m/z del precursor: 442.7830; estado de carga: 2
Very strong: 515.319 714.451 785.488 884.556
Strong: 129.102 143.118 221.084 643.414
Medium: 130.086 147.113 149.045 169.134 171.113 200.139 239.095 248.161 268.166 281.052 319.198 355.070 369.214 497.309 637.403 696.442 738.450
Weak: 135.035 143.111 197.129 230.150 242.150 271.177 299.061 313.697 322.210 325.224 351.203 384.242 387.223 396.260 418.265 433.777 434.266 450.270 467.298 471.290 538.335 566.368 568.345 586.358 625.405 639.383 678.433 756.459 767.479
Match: VAAKPVATK
Probability correct: 99%
Not ruled out: none
Monoisotopic mass: 883.5491 Da
Precursor mass error: +2.6 ppm
Bond coverage: 8 of 8
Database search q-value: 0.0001
Species: Homo sapiens
Residues whose order the peaks leave open: none
What each peak is: 129.102 y1-H2O, 130.086 y1-NH3, 143.118 a2, 147.113 y1, 169.134 internal-PV-CO, 171.113 b2, 197.129 internal-PV, 200.139 internal-AK, 230.150 y2-H2O, 242.150 b3, 248.161 y2, 268.166 internal-PVA, 271.177 internal-AAK, 313.697 y6-NH3++, 319.198 y3, 322.210 y6++, 325.224 internal-KPV, 369.214 internal-PVAT, 384.242 y8-H2O++, 396.260 internal-AKPV, 418.265 y4, 433.777 precursor-H2O++, 434.266 precursor-NH3++, 450.270 b5-NH3, 467.298 b5, 497.309 y5-H2O, 515.319 y5, 566.368 b6, 625.405 y6-H2O, 637.403 b7, 643.414 y6, 696.442 y7-H2O, 714.451 y7, 738.450 b8, 767.479 y8-H2O, 785.488 y8, 884.556 precursor

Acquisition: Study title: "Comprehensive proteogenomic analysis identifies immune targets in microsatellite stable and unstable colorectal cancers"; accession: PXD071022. The sample comes from Homo sapiens. Sample conditions: material: primary tumor tissue (sigmoid colon); clinical group: colon adenocarcinoma; extract: HLA class I peptides (W6/32 immunoprecipitation). Measurement was carried out with no protease digestion. Spectrometer: Orbitrap Ascend.